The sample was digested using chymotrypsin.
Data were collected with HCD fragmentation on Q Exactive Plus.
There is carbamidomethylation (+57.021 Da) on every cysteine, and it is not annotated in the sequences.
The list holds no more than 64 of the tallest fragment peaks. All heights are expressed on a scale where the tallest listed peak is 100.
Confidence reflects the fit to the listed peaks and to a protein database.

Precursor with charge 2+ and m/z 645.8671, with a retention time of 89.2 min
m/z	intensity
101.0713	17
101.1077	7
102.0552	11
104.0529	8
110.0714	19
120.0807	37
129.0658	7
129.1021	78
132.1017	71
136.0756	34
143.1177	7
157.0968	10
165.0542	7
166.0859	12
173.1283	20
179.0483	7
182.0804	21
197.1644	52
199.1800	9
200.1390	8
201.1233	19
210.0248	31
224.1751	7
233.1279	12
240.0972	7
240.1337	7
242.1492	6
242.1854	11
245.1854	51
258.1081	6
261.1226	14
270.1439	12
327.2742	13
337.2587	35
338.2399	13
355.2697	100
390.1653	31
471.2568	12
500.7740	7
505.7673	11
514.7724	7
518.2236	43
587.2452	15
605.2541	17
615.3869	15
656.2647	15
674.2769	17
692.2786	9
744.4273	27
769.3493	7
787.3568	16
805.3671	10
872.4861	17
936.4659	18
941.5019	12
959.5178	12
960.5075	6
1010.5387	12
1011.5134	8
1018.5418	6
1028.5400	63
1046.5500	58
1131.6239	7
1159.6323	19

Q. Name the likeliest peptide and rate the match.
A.
- KLLPYEQSSLL (0.99)

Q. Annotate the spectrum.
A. Q immonium at 101.0713; a1 at 101.1077; E immonium at 102.0552; y1 at 132.1017; Y immonium at 136.0756; internal SL-CO at 173.1283; internal SL at 201.1233; b2-H2O at 224.1751; internal PY-CO at 233.1279; internal EQ-H2O at 240.0972; b2 at 242.1854; y2 at 245.1854; internal EQ at 258.1081; internal PY at 261.1226; a3 at 327.2742; b3-H2O at 337.2587; b3-NH3 at 338.2399; b3 at 355.2697; internal PYE at 390.1653; b8-H2O 2+ at 471.2568; b9-H2O 2+ at 514.7724; internal PYEQ at 518.2236; internal PYEQS at 605.2541; b5 at 615.3869; b6 at 744.4273; b7 at 872.4861; y8 at 936.4659; b8-H2O at 941.5019; b8 at 959.5178; b9-H2O at 1028.5400; b9 at 1046.5500; b10 at 1159.6323

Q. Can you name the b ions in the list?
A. b2, b3, b5, b6, b7, b8, b9 and b10.